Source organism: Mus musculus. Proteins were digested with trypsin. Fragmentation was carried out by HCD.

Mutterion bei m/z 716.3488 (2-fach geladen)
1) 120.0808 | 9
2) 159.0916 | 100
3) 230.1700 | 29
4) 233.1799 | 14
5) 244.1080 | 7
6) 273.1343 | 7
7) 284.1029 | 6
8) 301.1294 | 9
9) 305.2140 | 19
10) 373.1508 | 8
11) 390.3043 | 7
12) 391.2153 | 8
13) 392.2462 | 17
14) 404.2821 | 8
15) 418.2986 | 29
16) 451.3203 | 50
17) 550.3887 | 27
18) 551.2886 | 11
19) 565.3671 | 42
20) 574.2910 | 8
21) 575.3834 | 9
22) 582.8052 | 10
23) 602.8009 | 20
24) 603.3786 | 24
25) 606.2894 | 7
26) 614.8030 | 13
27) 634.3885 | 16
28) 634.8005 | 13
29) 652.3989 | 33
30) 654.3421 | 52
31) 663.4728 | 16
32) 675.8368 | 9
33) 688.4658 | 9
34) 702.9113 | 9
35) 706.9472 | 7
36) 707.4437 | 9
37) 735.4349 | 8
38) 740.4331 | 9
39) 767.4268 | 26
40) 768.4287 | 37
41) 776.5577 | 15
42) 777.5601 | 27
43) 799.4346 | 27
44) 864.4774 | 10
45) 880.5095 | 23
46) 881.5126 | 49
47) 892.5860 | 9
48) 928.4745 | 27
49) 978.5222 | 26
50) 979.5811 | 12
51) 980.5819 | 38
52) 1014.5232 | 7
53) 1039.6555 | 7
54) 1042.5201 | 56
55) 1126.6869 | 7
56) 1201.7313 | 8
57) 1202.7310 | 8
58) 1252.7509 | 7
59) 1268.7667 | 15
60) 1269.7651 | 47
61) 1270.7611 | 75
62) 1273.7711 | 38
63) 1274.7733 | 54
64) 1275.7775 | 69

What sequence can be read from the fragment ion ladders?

The precursor, m/z 716.3488 with charge state 2+, has neutral mass 1430.683 Da.

b ladder, read from the N-terminal end, beginning with a proton (1.007):
b1 418.2986: +417.2913 = L/I with the terminal +304.21
b2 565.3671: +147.0685 = F
b3 652.3989: +87.0318 = S
b4 799.4346: +147.0357 = M(+15.99)
b5 928.4745: +129.0399 = E
b6 1042.5201: +114.0456 = N
Beyond the last b ion, up to the whole peptide (MH+, less water): 371.16 = a gap, not read here

From these steps alone: [TMTpro]-LFSM[Oxidation]EN<371.16>. I and L are not distinguished.

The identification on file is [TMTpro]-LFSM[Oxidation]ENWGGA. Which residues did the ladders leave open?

371.16 Da is WGGA, whose residues add up to 371.159.
Calculated mass 1430.682 Da; observed 1430.683 Da.

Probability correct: 0.99
Assigned peaks:
* 120.0808 = imm. F
* 159.0916 = imm. W
* 301.1294 = int(WGG)
* 305.2140 = intact tag
* 390.3043 = a1
* 418.2986 = b1
* 565.3671 = b2
* 634.3885 = b3-18
* 652.3989 = b3
* 735.4349 = b4-64
* 799.4346 = b4
* 864.4774 = b5-64
* 928.4745 = b5
* 978.5222 = b6-64
* 1014.5232 = a6
* 1042.5201 = b6